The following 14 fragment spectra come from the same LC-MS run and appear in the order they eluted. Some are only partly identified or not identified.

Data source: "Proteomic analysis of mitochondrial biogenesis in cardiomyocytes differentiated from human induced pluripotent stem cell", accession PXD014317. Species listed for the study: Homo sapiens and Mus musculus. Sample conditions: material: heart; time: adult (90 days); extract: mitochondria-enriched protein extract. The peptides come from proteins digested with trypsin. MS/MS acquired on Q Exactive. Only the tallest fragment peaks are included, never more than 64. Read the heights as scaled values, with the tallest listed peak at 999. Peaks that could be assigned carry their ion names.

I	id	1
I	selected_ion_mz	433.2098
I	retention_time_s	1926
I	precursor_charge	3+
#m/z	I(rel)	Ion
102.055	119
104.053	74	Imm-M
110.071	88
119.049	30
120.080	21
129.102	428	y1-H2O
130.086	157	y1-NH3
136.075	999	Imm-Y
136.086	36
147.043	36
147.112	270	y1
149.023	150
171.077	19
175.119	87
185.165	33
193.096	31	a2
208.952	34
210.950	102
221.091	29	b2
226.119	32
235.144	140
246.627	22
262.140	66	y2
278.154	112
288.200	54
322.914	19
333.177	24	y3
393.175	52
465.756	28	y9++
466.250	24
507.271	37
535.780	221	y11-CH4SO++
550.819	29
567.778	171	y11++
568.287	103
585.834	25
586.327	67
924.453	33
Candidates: {"YGM[Oxidation]SRPGSIADK": 0.99}

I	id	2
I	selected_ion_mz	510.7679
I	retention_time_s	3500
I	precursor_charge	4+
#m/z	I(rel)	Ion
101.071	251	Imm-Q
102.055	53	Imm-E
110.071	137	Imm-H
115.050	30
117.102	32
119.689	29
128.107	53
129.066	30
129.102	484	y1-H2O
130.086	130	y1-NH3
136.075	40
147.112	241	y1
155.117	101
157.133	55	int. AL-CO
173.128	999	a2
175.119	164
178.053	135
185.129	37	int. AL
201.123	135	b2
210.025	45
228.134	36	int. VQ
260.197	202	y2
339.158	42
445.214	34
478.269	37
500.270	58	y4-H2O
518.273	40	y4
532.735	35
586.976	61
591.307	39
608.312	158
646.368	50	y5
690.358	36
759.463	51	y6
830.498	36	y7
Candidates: {"TVQQHQM[Oxidation]VNQALKEEIK": 0.90}

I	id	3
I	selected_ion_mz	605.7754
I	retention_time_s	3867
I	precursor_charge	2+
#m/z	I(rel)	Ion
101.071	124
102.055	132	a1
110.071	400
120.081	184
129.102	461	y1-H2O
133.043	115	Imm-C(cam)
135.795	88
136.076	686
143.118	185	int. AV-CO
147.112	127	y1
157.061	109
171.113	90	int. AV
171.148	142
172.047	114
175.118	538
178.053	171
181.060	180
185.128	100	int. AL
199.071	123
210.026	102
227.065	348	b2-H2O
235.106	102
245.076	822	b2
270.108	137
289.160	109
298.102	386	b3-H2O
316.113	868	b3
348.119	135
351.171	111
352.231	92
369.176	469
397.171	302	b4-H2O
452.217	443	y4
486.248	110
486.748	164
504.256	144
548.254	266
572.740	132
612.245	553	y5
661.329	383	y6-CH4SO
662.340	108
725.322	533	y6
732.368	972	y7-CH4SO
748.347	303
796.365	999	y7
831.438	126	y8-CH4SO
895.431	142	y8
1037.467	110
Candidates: {"EDAVALC[Carbamidomethyl]SM[Oxidation]AK": 0.99}

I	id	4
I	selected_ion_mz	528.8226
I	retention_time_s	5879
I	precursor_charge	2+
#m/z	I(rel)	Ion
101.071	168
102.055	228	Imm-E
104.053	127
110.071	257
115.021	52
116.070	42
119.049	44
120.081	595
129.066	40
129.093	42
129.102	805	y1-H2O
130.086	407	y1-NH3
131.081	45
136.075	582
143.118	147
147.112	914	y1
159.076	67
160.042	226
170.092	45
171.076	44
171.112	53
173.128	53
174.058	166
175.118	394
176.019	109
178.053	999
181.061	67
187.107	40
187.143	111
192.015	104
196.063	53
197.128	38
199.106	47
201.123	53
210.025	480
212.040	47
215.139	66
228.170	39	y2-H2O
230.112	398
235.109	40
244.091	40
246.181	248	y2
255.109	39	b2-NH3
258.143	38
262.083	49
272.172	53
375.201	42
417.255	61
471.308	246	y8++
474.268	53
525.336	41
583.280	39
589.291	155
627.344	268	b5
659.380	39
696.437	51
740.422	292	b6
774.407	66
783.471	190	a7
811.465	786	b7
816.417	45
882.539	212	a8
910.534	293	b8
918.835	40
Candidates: {"DRIIELAVK": 0.98}

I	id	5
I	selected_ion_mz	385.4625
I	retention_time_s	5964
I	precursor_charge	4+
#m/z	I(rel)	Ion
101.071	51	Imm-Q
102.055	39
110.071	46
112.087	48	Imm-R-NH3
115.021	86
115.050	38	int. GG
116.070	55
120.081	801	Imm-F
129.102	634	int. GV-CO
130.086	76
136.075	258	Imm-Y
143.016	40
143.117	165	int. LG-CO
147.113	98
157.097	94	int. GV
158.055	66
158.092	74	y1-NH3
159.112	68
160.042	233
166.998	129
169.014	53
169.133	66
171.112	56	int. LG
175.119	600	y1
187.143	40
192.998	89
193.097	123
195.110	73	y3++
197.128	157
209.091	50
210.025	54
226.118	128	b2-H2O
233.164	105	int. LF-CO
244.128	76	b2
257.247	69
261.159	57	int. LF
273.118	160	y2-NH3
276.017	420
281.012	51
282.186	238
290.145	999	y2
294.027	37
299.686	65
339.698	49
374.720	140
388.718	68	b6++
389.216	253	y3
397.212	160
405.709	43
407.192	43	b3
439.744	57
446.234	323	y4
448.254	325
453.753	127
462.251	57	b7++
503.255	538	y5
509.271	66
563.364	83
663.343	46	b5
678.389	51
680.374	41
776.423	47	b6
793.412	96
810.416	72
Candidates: {"DKYKQLFLGGVDR": 0.50, "DKYKQIFLGGVDR": 0.50}

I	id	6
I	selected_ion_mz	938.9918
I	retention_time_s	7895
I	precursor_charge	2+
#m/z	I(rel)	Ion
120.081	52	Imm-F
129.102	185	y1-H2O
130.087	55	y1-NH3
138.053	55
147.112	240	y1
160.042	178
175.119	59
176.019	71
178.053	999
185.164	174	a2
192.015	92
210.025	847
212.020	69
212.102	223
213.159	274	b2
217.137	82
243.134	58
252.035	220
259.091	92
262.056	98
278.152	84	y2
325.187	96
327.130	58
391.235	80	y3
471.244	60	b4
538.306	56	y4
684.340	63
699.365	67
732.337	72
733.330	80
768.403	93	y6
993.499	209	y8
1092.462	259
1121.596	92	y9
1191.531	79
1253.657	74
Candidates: {"VLEEVADKPQTEFLMK": 0.99}

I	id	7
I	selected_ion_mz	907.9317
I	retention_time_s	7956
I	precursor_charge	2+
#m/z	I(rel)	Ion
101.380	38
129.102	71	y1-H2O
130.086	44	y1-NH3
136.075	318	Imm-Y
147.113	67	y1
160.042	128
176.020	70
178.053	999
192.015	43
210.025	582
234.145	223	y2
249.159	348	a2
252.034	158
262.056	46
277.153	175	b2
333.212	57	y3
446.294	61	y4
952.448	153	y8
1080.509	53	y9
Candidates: {"YLAGC[Carbamidomethyl]GLQSC[Carbamidomethyl]QMLVSK": 0.90}

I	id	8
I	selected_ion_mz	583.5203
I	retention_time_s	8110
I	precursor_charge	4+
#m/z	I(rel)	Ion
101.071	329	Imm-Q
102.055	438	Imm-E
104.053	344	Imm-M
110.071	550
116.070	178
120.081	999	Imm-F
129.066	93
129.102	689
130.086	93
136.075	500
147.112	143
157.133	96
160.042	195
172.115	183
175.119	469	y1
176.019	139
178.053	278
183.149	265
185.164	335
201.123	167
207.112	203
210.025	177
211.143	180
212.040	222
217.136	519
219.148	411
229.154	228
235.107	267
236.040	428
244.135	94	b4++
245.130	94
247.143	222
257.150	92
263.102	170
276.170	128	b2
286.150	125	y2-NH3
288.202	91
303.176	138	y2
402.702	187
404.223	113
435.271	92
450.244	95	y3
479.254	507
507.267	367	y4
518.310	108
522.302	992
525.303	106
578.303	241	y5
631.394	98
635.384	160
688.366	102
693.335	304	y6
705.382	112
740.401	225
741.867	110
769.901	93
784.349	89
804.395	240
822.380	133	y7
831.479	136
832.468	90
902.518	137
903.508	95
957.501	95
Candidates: {"KFPNQEDFKDM[Oxidation]IEDAGFQR": 0.99}

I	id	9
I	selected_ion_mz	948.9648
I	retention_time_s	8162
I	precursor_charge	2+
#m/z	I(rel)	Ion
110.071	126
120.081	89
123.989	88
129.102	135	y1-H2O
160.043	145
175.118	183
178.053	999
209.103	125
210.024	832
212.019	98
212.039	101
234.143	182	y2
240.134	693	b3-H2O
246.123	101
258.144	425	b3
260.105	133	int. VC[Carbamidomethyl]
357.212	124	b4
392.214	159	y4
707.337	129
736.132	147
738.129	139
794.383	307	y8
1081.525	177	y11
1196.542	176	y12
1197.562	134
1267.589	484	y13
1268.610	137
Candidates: {"GTVVC[Carbamidomethyl]LADSSLDTSVSASK": 0.90}

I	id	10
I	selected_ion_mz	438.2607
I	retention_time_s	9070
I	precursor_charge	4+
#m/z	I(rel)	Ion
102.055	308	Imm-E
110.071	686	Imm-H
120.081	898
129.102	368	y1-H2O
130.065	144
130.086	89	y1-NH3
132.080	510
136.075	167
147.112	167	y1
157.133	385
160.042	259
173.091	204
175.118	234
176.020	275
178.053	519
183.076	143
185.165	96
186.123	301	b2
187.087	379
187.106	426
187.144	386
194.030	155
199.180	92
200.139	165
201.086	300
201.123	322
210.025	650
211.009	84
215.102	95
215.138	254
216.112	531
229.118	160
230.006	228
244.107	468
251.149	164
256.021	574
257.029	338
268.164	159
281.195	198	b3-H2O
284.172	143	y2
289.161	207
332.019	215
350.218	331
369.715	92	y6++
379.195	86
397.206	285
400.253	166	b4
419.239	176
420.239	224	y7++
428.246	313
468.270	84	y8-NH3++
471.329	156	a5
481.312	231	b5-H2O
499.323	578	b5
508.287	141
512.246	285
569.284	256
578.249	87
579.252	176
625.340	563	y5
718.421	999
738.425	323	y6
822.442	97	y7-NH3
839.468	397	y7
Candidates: {"GKITVVEALTLLNNHK": 0.95}

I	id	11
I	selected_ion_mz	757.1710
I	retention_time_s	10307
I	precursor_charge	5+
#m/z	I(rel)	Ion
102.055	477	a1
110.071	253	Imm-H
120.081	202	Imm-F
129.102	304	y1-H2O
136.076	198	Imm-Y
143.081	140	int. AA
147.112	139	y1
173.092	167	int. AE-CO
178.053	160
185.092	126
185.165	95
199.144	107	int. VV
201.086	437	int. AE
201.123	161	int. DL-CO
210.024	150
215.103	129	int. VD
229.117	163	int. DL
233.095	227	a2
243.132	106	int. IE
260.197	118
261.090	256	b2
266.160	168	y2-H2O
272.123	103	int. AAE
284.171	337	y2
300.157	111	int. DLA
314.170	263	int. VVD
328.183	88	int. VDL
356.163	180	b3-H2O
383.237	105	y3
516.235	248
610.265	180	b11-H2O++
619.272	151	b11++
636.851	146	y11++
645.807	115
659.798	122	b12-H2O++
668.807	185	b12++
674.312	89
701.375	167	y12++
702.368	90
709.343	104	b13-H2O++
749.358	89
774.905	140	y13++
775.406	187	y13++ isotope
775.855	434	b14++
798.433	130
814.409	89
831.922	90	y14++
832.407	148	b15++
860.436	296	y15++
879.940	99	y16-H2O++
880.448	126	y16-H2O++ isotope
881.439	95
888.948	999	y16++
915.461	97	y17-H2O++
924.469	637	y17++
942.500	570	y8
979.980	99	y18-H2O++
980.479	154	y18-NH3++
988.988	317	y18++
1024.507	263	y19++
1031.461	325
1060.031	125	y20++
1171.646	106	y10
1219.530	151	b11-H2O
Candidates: {"EMIESM[Oxidation]KEGSVVVDLAAEAGGNFETTKPGELYVHK": 0.99}

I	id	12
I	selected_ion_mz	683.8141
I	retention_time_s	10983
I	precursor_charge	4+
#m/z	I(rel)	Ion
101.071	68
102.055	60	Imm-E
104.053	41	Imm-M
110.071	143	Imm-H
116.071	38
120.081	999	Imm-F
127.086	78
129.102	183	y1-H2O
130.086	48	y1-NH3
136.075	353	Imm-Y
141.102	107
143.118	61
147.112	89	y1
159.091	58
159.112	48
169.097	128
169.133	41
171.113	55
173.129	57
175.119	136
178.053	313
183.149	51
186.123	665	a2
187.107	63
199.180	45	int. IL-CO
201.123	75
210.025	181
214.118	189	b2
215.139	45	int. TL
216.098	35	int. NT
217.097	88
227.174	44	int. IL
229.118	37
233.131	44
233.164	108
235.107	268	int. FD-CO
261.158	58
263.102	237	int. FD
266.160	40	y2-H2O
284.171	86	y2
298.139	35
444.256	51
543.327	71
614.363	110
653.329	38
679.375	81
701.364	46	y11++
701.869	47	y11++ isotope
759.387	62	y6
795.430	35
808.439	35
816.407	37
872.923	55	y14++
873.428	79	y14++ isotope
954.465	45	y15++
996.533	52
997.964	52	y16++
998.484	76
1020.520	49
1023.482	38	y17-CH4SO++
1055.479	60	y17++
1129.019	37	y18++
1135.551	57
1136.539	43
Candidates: {"NVFDFDSYNNDMREILM[Oxidation]NTLHK": 0.85}

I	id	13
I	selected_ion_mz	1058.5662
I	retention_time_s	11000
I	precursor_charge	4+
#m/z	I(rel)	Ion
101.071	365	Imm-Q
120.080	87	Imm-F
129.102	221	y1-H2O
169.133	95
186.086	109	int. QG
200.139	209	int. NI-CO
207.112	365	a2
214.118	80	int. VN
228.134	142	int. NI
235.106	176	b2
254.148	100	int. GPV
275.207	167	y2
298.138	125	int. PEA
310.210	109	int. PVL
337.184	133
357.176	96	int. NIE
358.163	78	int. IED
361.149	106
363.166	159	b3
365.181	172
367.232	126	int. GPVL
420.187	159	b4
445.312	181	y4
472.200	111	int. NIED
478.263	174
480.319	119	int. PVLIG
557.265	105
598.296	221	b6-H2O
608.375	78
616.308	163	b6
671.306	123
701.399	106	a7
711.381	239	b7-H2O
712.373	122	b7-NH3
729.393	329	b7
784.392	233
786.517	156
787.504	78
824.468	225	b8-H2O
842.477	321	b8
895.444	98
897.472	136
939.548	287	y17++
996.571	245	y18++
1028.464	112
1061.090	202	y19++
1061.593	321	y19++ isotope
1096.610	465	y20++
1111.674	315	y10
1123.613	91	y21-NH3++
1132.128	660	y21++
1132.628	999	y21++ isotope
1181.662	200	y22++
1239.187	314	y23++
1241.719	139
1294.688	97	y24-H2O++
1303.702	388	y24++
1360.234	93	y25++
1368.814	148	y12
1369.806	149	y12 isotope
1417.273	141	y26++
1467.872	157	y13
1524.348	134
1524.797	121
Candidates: {"SFQGPVLIGSAQGGVNIEDVAAENPEAIVKEPIDIVEGIKK": 0.90}

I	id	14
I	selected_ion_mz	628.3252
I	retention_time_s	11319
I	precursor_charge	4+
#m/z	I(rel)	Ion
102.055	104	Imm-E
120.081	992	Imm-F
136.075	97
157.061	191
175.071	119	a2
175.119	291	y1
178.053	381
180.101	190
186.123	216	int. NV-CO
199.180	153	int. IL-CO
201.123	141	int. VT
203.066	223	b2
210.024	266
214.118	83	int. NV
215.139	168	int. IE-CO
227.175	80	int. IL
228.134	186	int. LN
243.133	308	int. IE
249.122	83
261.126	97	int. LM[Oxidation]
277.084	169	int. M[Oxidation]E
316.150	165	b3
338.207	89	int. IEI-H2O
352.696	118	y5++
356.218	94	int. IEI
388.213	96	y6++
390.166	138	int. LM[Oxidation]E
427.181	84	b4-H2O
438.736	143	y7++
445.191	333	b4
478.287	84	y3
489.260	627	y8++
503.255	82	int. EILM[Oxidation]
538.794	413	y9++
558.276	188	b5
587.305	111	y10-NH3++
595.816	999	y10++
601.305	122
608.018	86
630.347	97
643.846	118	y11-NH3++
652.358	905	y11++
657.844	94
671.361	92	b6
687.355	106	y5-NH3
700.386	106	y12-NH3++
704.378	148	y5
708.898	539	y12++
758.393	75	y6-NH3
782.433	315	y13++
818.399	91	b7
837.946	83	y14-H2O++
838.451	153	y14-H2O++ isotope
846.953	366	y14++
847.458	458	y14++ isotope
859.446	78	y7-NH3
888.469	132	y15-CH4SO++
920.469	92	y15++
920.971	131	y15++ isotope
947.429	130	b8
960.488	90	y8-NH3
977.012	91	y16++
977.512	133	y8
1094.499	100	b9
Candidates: {"SDIEILM[Oxidation]EFLLNVTTAPEFRR": 0.99}